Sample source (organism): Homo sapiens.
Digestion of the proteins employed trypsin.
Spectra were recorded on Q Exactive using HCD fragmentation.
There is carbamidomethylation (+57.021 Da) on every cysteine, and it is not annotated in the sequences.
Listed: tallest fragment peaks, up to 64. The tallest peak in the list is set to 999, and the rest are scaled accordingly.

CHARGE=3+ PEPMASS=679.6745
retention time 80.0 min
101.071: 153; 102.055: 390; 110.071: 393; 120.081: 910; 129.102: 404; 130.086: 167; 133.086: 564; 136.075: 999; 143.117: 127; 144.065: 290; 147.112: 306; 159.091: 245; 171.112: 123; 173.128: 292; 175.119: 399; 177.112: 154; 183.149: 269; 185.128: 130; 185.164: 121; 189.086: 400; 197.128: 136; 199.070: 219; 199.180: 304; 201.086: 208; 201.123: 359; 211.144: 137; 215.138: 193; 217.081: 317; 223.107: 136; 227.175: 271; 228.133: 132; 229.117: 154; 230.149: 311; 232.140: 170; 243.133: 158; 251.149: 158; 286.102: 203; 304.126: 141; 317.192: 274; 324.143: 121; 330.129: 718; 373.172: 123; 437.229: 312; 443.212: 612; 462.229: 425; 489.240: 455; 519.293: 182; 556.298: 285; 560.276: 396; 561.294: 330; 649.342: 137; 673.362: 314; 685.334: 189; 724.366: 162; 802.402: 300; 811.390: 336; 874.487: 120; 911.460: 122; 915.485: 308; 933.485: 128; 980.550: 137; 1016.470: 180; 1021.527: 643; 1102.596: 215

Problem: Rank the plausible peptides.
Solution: DTSYLWHIPLSYVTEGR [very strong]

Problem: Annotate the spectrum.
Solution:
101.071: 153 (n/a); 102.055: 390 (imm(E)); 110.071: 393 (imm(H)); 120.081: 910 (n/a); 129.102: 404 (n/a); 130.086: 167 (n/a); 133.086: 564 (n/a); 136.075: 999 (imm(Y)); 143.117: 127 (n/a); 144.065: 290 (n/a); 147.112: 306 (n/a); 159.091: 245 (imm(W)); 171.112: 123 (n/a); 173.128: 292 (n/a); 175.119: 399 (y1); 177.112: 154 (n/a); 183.149: 269 (n/a); 185.128: 130 (n/a); 185.164: 121 (n/a); 189.086: 400 (a2); 197.128: 136 (n/a); 199.070: 219 (b2-H2O); 199.180: 304 (n/a); 201.086: 208 (n/a); 201.123: 359 (n/a); 211.144: 137 (n/a); 215.138: 193 (n/a); 217.081: 317 (b2); 223.107: 136 (y4-NH3²⁺); 227.175: 271 (n/a); 228.133: 132 (n/a); 229.117: 154 (n/a); 230.149: 311 (n/a); 232.140: 170 (y2); 243.133: 158 (n/a); 251.149: 158 (n/a); 286.102: 203 (b3-H2O); 304.126: 141 (n/a); 317.192: 274 (n/a); 324.143: 121 (n/a); 330.129: 718 (n/a); 373.172: 123 (n/a); 437.229: 312 (internal-LWH); 443.212: 612 (n/a); 462.229: 425 (y4); 489.240: 455 (n/a); 519.293: 182 (n/a); 556.298: 285 (n/a); 560.276: 396 (n/a); 561.294: 330 (y5); 649.342: 137 (n/a); 673.362: 314 (n/a); 685.334: 189 (n/a); 724.366: 162 (y6); 802.402: 300 (n/a); 811.390: 336 (y7); 874.487: 120 (n/a); 911.460: 122 (n/a); 915.485: 308 (n/a); 933.485: 128 (n/a); 980.550: 137 (n/a); 1016.470: 180 (b8); 1021.527: 643 (y9); 1102.596: 215 (n/a)

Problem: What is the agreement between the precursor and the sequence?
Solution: With a calculated m/z of 679.6741, the error comes to +0.7 ppm.